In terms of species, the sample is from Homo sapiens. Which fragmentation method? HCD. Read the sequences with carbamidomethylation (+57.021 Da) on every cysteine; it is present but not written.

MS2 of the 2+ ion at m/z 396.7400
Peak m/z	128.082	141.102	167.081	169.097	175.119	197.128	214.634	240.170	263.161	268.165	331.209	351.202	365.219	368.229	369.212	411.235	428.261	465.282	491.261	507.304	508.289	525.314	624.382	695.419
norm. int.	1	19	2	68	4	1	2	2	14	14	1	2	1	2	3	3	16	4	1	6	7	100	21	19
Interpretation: PAVPPGVR
Assignment confidence: near certain, 99%
Modified residues: none
Theoretical neutral mass: 791.4654 Da
Intensity explained: 94%
Protein: DNA-directed RNA polymerase III subunit RPC5 (POLR3E, Q9NVU0)
Protein's organism: Homo sapiens
Precursor neutral mass: 791.465 Da
Assignments:
mz,ion
141.102,a2
169.097,b2
175.119,y1
197.128,VP internal
214.634,y4^2+
240.170,a3
263.161,y5^2+
268.165,b3
331.209,y3
351.202,VPPG internal
365.219,b4
411.235,y4-17
428.261,y4
508.289,y5-17
525.314,y5
624.382,y6
695.419,y7